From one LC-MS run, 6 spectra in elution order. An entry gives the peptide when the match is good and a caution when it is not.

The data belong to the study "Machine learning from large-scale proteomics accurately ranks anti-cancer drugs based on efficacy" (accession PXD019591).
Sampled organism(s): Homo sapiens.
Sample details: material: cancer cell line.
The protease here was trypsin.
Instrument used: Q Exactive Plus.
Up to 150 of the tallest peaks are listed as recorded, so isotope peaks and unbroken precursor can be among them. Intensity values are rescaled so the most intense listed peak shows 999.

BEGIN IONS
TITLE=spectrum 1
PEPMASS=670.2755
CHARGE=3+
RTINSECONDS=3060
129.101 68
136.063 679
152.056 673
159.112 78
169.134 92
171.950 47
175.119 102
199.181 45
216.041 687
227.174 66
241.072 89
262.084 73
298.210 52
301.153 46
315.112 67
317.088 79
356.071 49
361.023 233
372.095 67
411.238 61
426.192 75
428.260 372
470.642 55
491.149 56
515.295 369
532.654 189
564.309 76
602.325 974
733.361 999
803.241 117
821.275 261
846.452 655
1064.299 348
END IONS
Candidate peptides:
#1 TC[Carbamidomethyl]GGDSDQY[Phospho]VLMSSPVGR (prob. 0.98)
Peaks accounted for:
- y_1, 175.119
- y_4, 428.260
- y_5, 515.295
- y_6, 602.325
- y_7, 733.361
- y_8, 846.452
- b_2, 262.084
- b_5, 491.149
- b_8, 821.275
- b_9, 1064.299
- y_4-NH3, 411.238
- int. QY[Phospho], 372.095
- immonium Y(ph), 216.041

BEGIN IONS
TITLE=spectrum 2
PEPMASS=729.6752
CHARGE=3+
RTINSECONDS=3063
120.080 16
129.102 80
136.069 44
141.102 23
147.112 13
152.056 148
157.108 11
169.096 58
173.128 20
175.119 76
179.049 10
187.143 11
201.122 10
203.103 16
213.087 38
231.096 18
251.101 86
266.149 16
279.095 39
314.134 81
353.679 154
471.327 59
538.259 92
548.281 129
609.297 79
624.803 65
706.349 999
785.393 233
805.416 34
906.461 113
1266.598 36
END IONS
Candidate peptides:
#1 DYIRPAS[Phospho]PATETVPAFSER (prob. 0.95)
Peaks accounted for:
- y_1, 175.119
- y_4, 538.259
- y_5, 609.297
- y_6, 706.349
- y_6^2, 353.679
- y_7, 805.416
- y_8, 906.461
- b_2, 279.095
- b_4, 548.281
- y_1-H2O, 157.108
- b_7-H3PO4, 785.393
- a_2, 251.101
- int. PA-CO, 141.102
- int. PA, 169.096
- int. TV-CO, 173.128
- int. TV, 201.122
- int. TE-CO, 203.103
- int. TE-H2O, 213.087
- int. TE, 231.096
- immonium F, 120.080

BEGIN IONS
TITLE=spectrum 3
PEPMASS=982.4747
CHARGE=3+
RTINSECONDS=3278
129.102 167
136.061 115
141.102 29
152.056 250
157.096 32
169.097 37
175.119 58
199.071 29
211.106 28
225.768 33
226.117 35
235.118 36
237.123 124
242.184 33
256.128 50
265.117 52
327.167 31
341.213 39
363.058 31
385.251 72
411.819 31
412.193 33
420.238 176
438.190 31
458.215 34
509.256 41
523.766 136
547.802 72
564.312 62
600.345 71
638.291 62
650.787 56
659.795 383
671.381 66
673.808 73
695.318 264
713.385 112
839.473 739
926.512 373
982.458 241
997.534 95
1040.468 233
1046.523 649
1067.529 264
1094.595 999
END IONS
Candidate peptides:
#1 LKSTVDS[Phospho]PPWQLESSDPASPAASQPLR as its M+1 isotope (prob. 0.55)
#2 LKS[Phospho]TVDSPPWQLESSDPASPAASQPLR as its M+1 isotope (prob. 0.20)
#3 LKST[Phospho]VDSPPWQLESSDPASPAASQPLR as its M+1 isotope (prob. 0.10)
The site of the modification is ambiguous.
Peaks accounted for for the first candidate:
- y_1, 175.119
- y_3, 385.251
- y_5, 600.345
- y_6, 671.381
- y_8, 839.473
- y_8^2, 420.238
- y_9, 926.512
- y_10, 997.534
- y_11, 1094.595
- y_11^2, 547.802
- y_20^2, 1067.529
- b_2, 242.184
- b_7-H3PO4, 713.385
- int. PA-CO, 141.102
- int. PA, 169.097
- int. QP, 226.117
- int. PAS, 256.128
- int. ASPA, 327.167

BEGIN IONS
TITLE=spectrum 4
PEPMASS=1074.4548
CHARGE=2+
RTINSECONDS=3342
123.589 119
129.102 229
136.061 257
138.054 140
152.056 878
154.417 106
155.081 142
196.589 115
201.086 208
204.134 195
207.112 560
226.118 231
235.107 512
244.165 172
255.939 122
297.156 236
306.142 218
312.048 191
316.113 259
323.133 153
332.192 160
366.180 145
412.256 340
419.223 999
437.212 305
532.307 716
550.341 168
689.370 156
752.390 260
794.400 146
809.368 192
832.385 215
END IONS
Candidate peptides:
#1 SFAEDIS[Phospho]ADEDDQILSQGK (prob. 0.90)
Peaks accounted for:
- y_2, 204.134
- y_3, 332.192
- y_4, 419.223
- y_5, 532.307
- b_2, 235.107
- b_3, 306.142
- y_1-H2O, 129.102
- a_2, 207.112
- int. AED, 316.113

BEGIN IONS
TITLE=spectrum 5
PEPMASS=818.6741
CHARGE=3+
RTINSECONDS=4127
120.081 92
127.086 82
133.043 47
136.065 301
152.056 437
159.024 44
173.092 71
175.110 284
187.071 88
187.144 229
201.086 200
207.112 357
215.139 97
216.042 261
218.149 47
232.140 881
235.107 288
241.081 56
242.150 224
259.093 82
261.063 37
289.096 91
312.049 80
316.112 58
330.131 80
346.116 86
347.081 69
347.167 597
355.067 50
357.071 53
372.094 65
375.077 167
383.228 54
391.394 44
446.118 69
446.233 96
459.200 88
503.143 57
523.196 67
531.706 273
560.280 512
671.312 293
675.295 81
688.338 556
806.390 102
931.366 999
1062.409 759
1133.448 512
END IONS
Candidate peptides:
#1 SFLGC[Carbamidomethyl]QLADAEEAMY[Phospho]QNVDGR (prob. 0.99)
Peaks accounted for:
- y_2, 232.140
- y_3, 347.167
- y_4, 446.233
- y_5, 560.280
- y_6, 688.338
- y_7, 931.366
- y_8, 1062.409
- y_8^2, 531.706
- y_9, 1133.448
- b_2, 235.107
- b_7, 806.390
- y_6-NH3, 671.312
- y_8-NH3^2, 523.196
- b_6-H2O, 675.295
- a_2, 207.112
- int. AE-CO, 173.092
- int. AD, 187.071
- int. AE, 201.086
- int. EE-H2O, 241.081
- int. QL, 242.150
- int. EE, 259.093
- int. C[Carbamidomethyl]Q, 289.096
- int. DAE, 316.112
- int. AEE, 330.131
- int. GC[Carbamidomethyl]Q, 346.116
- int. MY[Phospho]-CO, 347.081
- int. Y[Phospho]Q, 372.094
- int. MY[Phospho], 375.077
- int. AMY[Phospho], 446.118
- int. LGC[Carbamidomethyl]Q, 459.200
- immonium F, 120.081
- immonium C(cam), 133.043
- immonium Y(ph), 216.042

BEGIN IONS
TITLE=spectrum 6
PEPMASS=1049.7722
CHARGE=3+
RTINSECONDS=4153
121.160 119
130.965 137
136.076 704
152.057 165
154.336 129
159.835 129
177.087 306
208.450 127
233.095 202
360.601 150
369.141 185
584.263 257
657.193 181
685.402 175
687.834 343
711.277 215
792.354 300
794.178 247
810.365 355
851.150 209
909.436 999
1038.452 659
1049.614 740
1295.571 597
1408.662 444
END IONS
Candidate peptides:
#1 DIDHETVVEEQIIGENS[Phospho]PPDYSEYMTG (prob. 0.45)
#2 DIDHETVVEEQIIGENSPPDYS[Phospho]EYMTG (prob. 0.05)
The site of the modification is ambiguous.
Peaks accounted for for the first candidate:
- y_2, 177.087
- b_7, 810.365
- b_8, 909.436
- b_10^2, 584.263
- b_11, 1295.571
- b_12, 1408.662
- b_7-H2O, 792.354
- int. MT, 233.095
- immonium Y, 136.076